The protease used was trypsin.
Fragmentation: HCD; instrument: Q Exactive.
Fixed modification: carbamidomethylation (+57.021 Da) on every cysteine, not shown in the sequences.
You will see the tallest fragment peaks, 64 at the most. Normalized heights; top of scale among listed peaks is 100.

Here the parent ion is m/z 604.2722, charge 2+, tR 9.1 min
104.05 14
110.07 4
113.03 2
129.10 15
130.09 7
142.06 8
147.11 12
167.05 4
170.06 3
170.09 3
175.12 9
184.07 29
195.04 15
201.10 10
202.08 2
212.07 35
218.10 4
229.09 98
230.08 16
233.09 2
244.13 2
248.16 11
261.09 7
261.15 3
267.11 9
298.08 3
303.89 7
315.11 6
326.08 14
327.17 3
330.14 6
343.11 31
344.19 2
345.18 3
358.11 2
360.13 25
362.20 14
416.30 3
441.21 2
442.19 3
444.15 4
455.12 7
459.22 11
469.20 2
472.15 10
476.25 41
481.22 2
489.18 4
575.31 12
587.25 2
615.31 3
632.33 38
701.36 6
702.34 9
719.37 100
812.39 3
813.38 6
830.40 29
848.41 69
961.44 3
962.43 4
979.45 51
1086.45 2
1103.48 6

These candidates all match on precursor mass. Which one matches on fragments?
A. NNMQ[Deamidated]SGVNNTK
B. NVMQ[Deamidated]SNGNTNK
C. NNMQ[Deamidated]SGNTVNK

A.

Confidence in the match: near certain
Explained peaks: 147.11 is y1, 248.16 is y2, 362.20 is y3, 476.25 is y4, 575.31 is y5, 632.33 is y6, 719.37 is y7, 848.41 is y8, 979.45 is y9, 229.09 is b2, 360.13 is b3, 489.18 is b4, 129.10 is y1-H2O, 130.09 is y1-NH3, 344.19 is y3-H2O, 345.18 is y3-NH3, 459.22 is y4-NH3, 615.31 is y6-NH3, 701.36 is y7-H2O, 702.34 is y7-NH3, 830.40 is y8-H2O, 961.44 is y9-H2O, 962.43 is y9-NH3, 481.22 is y9-H2O^2, 212.07 is b2-NH3, 343.11 is b3-NH3, 472.15 is b4-NH3, 201.10 is a2, 233.09 is int MQ[Deamidated]-CO, 244.13 is int SGV, 261.09 is int MQ[Deamidated], 330.14 is int NNT, 104.05 is immonium M